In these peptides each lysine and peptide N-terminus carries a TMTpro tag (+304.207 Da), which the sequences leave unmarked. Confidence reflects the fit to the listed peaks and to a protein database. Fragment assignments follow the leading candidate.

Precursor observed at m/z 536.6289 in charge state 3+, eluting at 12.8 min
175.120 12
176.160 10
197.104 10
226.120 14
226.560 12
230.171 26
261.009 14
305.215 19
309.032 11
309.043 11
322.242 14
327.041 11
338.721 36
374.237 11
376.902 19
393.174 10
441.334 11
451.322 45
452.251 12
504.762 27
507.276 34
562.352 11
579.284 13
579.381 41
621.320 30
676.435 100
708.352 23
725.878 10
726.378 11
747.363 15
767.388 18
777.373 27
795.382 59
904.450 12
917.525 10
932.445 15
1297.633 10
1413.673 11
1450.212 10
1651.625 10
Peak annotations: 226.120 -> internal-PQ, 305.215 -> intact tag, 338.721 -> y_3++, 451.322 -> y_1, 507.276 -> b_2, 562.352 -> y_2-NH3, 579.284 -> b_8++, 579.381 -> y_2, 621.320 -> b_3, 676.435 -> y_3, 708.352 -> b_4, 767.388 -> a_5, 777.373 -> b_5-H2O, 795.382 -> b_5, 904.450 -> a_6, 932.445 -> b_6
Best match: SDNSSHPQK (99%)
Modified residues: only the fixed ones; Elemental formula: C55[13C]14H112N16[15N]4O23; Monoisotopic mass: 1606.8560 Da; Observed mass: 1606.865 Da; Order not shown by the fragments: S1-D2

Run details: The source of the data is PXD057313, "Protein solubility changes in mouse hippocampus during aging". Taxonomy: Mus musculus. Sample conditions: run type: fraction series; material: hippocampus; fraction: 34. The enzyme used for digestion was trypsin. MS/MS on Orbitrap Exploris 480, fragmentation by HCD.